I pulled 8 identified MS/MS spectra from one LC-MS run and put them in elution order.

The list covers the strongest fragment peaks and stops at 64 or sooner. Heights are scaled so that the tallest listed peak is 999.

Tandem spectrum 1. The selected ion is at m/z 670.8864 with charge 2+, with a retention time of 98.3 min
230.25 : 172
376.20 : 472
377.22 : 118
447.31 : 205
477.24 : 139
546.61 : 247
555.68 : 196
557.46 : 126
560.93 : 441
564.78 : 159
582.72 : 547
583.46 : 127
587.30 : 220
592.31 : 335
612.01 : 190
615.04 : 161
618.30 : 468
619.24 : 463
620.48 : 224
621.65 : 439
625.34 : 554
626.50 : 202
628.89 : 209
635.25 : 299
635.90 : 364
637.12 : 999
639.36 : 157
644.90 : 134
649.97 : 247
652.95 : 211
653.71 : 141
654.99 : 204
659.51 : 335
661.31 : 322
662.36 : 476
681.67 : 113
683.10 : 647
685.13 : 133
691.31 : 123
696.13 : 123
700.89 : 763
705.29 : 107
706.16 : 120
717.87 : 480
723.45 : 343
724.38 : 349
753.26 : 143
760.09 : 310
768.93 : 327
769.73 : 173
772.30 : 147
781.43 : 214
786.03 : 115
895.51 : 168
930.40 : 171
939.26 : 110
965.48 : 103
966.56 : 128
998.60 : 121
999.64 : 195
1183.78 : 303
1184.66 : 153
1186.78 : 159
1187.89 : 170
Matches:
1) [TMT6plex]-IC[Carbamidomethyl]DYLAK[TMT6plex], probability 0.90
Share of listed intensity explained: 12%; Protein's organism: Paratrimastix pyriformis
Peak assignments: {"376.20": "y1", "377.22": "y1 isotope", "447.31": "y2", "618.30": "b3", "723.45": "y4", "781.43": "b4", "965.48": "b6", "998.60": "y6"}

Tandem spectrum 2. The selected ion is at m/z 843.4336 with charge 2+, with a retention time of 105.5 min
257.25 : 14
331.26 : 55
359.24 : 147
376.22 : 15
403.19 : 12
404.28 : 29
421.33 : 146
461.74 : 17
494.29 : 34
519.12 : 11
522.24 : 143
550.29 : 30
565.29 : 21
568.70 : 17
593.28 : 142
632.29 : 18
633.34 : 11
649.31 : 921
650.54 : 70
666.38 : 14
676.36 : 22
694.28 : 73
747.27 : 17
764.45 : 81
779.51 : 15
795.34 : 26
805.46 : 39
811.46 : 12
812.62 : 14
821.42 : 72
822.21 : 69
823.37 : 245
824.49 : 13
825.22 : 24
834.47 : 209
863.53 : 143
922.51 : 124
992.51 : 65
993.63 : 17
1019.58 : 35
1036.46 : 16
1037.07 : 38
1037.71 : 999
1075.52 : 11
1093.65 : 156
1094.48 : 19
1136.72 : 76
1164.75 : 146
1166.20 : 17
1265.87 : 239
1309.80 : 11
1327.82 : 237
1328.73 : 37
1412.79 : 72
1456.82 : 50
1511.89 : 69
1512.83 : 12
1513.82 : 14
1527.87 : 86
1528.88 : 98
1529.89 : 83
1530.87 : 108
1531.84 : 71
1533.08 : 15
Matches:
1) [TMT6plex]-EYATEVDVEFVR, probability 0.99
Share of listed intensity explained: 82%; Protein's organism: Paratrimastix pyriformis
Peak assignments: {"331.26": "a1", "359.24": "b1", "404.28": "y3-NH3", "421.33": "y3", "494.29": "a2", "522.24": "b2", "550.29": "y4", "565.29": "a3", "593.28": "b3", "649.31": "y5", "676.36": "b4-H2O", "694.28": "b4", "764.45": "y6", "795.34": "a5", "805.46": "b5-H2O", "823.37": "b5", "824.49": "b5 isotope", "834.47": "parent-H2O(2+)", "863.53": "y7", "922.51": "b6", "992.51": "y8", "993.63": "y8 isotope", "1019.58": "b7-H2O", "1037.71": "b7", "1093.65": "y9", "1094.48": "y9 isotope", "1136.72": "b8", "1164.75": "y10", "1265.87": "b9", "1327.82": "y11", "1328.73": "y11 isotope", "1412.79": "b10", "1511.89": "b11", "1512.83": "b11 isotope"}

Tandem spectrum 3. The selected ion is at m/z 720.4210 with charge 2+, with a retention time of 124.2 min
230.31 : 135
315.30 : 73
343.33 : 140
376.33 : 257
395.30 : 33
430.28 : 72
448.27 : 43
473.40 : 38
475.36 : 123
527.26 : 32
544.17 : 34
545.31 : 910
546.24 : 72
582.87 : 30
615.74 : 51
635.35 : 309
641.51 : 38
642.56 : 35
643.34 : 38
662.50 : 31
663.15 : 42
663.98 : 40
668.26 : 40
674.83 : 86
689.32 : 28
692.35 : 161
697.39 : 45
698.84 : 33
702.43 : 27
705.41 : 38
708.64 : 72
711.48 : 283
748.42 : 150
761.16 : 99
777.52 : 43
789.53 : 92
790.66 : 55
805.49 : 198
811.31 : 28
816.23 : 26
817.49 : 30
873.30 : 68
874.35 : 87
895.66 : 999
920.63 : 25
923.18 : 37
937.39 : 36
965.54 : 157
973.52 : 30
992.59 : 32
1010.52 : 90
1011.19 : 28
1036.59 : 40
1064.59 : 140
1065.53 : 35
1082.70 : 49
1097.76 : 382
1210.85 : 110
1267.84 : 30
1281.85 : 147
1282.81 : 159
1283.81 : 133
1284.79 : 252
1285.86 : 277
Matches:
1) [TMT6plex]-LSDFLC[Carbamidomethyl]VK[TMT6plex], probability 0.99
Share of listed intensity explained: 64%; Protein's organism: Paratrimastix pyriformis
Peak assignments: {"315.30": "a1", "343.33": "b1", "376.33": "y1", "430.28": "b2", "448.27": "y5(2+)", "475.36": "y2", "527.26": "b3-H2O", "545.31": "b3", "546.24": "b3 isotope", "635.35": "y3", "692.35": "b4", "711.48": "parent-H2O(2+)", "748.42": "y4", "777.52": "a5", "805.49": "b5", "895.66": "y5", "965.54": "b6", "992.59": "y6-H2O", "1010.52": "y6", "1036.59": "a7", "1064.59": "b7", "1065.53": "b7 isotope", "1097.76": "y7"}

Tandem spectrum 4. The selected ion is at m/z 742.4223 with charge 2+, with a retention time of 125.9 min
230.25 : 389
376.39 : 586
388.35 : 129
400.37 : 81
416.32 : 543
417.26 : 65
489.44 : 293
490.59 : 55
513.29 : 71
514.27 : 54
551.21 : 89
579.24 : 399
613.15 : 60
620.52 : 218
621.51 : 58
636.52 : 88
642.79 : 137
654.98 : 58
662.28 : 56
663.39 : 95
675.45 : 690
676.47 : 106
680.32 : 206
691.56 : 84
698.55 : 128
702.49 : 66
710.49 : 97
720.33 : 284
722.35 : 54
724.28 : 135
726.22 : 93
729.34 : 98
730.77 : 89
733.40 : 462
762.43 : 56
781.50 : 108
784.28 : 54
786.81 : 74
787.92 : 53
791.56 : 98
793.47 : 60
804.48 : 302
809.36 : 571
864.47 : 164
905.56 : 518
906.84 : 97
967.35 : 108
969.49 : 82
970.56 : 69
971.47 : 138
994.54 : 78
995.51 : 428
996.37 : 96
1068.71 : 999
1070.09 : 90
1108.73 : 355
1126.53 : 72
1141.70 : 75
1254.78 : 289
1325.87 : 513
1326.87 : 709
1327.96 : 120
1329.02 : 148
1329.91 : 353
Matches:
1) [TMT6plex]-WYTEWIK[TMT6plex], probability 0.99
Share of listed intensity explained: 54%; Protein's organism: Paratrimastix pyriformis
Peak assignments: {"376.39": "y1", "388.35": "a1", "416.32": "b1", "417.26": "b1 isotope", "489.44": "y2", "490.59": "y2 isotope", "551.21": "a2", "579.24": "b2", "662.28": "b3-H2O", "675.45": "y3", "676.47": "y3 isotope", "680.32": "b3", "733.40": "parent-H2O(2+)", "791.56": "b4-H2O", "804.48": "y4", "809.36": "b4", "905.56": "y5", "995.51": "b5", "996.37": "b5 isotope", "1068.71": "y6", "1108.73": "b6"}

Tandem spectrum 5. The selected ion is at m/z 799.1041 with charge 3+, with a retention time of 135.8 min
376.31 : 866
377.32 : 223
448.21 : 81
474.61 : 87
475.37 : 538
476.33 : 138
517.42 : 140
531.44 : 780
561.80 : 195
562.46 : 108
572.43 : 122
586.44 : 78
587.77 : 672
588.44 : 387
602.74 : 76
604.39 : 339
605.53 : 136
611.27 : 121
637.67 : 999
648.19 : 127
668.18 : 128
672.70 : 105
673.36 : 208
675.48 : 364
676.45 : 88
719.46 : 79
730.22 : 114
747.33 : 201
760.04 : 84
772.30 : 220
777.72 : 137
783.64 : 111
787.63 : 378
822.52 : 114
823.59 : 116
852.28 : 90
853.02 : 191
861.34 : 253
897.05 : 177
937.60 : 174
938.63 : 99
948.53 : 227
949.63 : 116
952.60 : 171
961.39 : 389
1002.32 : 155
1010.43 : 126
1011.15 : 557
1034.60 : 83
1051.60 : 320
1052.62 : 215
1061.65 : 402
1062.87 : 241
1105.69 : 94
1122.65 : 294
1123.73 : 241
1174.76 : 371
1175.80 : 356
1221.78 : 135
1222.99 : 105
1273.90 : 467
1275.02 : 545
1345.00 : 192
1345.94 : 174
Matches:
1) [TMT6plex]-AGTIFDNIIVANDM[Oxidation]AEVK[TMT6plex], probability 0.99
Share of listed intensity explained: 61%; Protein's organism: Paratrimastix pyriformis
Peak assignments: {"376.31": "y1", "377.32": "y1 isotope", "475.37": "y2", "476.33": "y2 isotope", "561.80": "y8(2+)", "572.43": "b4", "586.44": "y3-H2O", "587.77": "b9(2+)", "604.39": "y3", "605.53": "y3 isotope", "611.27": "y9(2+)", "637.67": "b10(2+)", "668.18": "y10(2+)", "675.48": "y4", "676.45": "y4 isotope", "719.46": "b5", "730.22": "b12(2+)", "787.63": "b13(2+)", "822.52": "y5", "861.34": "b14(2+)", "937.60": "y6", "938.63": "y6 isotope", "948.53": "b7", "949.63": "b7 isotope", "961.39": "b16(2+)", "1034.60": "y7-NH3", "1051.60": "y7", "1052.62": "y7 isotope", "1061.65": "b8", "1122.65": "y8", "1123.73": "y8 isotope", "1174.76": "b9", "1221.78": "y9", "1273.90": "b10"}

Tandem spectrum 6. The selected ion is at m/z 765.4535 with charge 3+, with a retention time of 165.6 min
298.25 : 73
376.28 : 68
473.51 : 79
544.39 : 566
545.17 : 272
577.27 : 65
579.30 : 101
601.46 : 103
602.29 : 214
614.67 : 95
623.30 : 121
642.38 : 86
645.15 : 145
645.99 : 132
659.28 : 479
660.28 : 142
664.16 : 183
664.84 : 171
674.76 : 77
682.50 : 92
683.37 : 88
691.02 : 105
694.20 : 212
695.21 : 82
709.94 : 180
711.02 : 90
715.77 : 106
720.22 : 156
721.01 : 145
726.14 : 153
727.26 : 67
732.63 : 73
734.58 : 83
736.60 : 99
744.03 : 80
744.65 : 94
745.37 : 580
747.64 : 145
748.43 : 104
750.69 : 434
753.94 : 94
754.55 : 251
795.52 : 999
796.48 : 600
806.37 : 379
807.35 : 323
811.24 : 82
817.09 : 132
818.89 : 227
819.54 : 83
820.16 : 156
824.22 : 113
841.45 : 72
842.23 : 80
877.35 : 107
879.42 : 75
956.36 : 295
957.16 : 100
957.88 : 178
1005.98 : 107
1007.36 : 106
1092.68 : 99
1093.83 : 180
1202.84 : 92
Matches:
1) [TMT6plex]-EIPLIPISPDLAFDPAK[TMT6plex], probability 0.99
Share of listed intensity explained: 45%; Protein's organism: Paratrimastix pyriformis
Peak assignments: {"376.28": "y1", "544.39": "y3", "602.29": "y9(2+)", "642.38": "y4-NH3", "659.28": "y4", "660.28": "y4 isotope", "682.50": "b4", "745.37": "b12(2+)", "750.69": "y12(2+)", "795.52": "b5", "796.48": "b5 isotope", "806.37": "y5", "818.89": "b13(2+)", "877.35": "y6", "1092.68": "b8"}

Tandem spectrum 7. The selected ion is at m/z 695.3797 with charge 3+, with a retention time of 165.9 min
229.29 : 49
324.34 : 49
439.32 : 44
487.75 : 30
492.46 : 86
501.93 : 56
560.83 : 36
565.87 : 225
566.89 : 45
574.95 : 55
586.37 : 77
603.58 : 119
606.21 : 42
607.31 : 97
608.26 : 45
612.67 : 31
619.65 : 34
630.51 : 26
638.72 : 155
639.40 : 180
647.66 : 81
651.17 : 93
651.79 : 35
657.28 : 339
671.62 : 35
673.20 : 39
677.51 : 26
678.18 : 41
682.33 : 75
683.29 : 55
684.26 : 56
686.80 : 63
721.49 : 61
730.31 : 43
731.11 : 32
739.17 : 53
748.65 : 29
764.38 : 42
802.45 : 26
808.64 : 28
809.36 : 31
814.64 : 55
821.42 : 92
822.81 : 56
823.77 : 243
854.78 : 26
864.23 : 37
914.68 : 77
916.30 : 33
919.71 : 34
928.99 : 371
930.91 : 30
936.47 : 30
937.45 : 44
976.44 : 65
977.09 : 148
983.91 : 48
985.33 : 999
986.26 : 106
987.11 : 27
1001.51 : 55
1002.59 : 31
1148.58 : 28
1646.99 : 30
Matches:
1) [TMT6plex]-LGDAISQSFGASNPAPLLP, probability 0.90
Share of listed intensity explained: 61%; Protein's organism: Paratrimastix pyriformis
Peak assignments: {"229.29": "y2", "324.34": "y3-H2O", "439.32": "y4", "492.46": "y5-H2O", "565.87": "b9-H2O(2+)", "574.95": "b9(2+)", "586.37": "b4", "603.58": "b10(2+)", "607.31": "y6", "608.26": "y6 isotope", "638.72": "b11(2+)", "657.28": "b18(3+)", "721.49": "y7", "808.64": "y8", "814.64": "b15-H2O(2+)", "823.77": "b15(2+)", "914.68": "b7", "928.99": "b17(2+)", "936.47": "y10", "985.33": "b18(2+)", "1001.51": "b8", "1002.59": "b8 isotope", "1148.58": "b9"}

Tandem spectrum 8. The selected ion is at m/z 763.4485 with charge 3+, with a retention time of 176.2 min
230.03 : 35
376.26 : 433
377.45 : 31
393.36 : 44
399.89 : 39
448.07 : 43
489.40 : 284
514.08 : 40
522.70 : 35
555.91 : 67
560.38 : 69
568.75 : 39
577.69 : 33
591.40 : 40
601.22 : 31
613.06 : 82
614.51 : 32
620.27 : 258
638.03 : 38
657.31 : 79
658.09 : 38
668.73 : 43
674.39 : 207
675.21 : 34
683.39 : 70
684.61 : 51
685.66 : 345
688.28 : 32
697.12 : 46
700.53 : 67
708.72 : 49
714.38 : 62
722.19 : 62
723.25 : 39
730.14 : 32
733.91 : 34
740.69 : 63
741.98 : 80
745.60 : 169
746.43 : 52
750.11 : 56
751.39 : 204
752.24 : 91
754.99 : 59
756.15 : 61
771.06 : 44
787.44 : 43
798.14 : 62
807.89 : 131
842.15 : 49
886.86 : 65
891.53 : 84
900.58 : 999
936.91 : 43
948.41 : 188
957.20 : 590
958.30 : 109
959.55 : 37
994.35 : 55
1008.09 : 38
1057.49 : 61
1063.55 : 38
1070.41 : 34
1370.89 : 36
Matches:
1) [TMT6plex]-SPVSATLAATEIMLNAIK[TMT6plex], probability 0.90
Share of listed intensity explained: 61%; Protein's organism: Paratrimastix pyriformis
Peak assignments: {"376.26": "y1", "377.45": "y1 isotope", "489.40": "y2", "560.38": "y3", "620.27": "b11-H2O(2+)", "674.39": "y4", "675.21": "y4 isotope", "685.66": "b12(2+)", "751.39": "b13(2+)", "787.44": "y5", "807.89": "b14(2+)", "891.53": "b16-H2O(2+)", "900.58": "b16(2+) or y6-H2O", "948.41": "b17-H2O(2+) or b17-NH3(2+)", "957.20": "b17(2+)", "1370.89": "b12"}

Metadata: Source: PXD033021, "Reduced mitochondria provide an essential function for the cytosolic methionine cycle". Sample origin: Paratrimastix pyriformis. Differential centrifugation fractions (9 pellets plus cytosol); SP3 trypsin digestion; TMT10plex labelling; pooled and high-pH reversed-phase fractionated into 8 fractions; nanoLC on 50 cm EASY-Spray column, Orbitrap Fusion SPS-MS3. Recorded for this sample: material: cells; tmt channels: differential centrifugation subcellular fractions (LOPIT). Peptides were produced with trypsin as the protease. Instrument: Orbitrap Fusion; fragmentation: CID. Expect fragment mass errors of up to 0.5 m/z.